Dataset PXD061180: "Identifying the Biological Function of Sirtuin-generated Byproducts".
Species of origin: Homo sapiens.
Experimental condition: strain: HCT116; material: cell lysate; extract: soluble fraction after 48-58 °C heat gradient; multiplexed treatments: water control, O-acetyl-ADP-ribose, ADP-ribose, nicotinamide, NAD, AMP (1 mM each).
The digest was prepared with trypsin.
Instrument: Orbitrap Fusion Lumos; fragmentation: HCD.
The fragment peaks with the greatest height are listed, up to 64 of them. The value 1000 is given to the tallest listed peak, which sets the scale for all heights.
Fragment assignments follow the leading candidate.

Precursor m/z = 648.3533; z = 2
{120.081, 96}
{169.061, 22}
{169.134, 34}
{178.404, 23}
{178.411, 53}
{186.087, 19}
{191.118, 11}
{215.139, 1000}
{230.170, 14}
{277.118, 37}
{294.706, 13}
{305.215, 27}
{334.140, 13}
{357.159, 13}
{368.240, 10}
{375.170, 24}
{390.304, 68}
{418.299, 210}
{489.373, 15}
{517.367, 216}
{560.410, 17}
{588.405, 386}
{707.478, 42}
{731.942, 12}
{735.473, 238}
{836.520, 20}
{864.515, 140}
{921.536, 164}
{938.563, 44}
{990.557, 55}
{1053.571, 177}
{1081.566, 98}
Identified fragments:
215.14 → y2 +PV
375.17 → y3 +C(cam)
418.30 → b1 +(tmtpro)-I
517.37 → b2 +V
588.41 → b3 +A
735.47 → b4 +F
864.52 → b5 +E
921.54 → b6 +G
1081.57 → b7 +C(cam)
357.16 → y3-H2O
390.30 → a1
489.37 → a2
560.41 → a3
707.48 → a4
836.52 → a5
1053.57 → a7
277.12 → int FE
334.14 → int FEG
120.08 → imm. F
305.22 → intact tag
Possible identities:
1. (tmtpro)-IVAFEGC(cam)PV, probability 0.99
Modifications: a TMTpro tag on the N-terminus and carbamidomethylation on C7
Molecular formula: C53[13C]7H95N11[15N]2O16S
Intensity explained: 91%
Backbone bonds with an ion: 7 of 8
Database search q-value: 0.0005
Precursor neutral mass: 1294.692 Da
Order taken from the database: P8-V9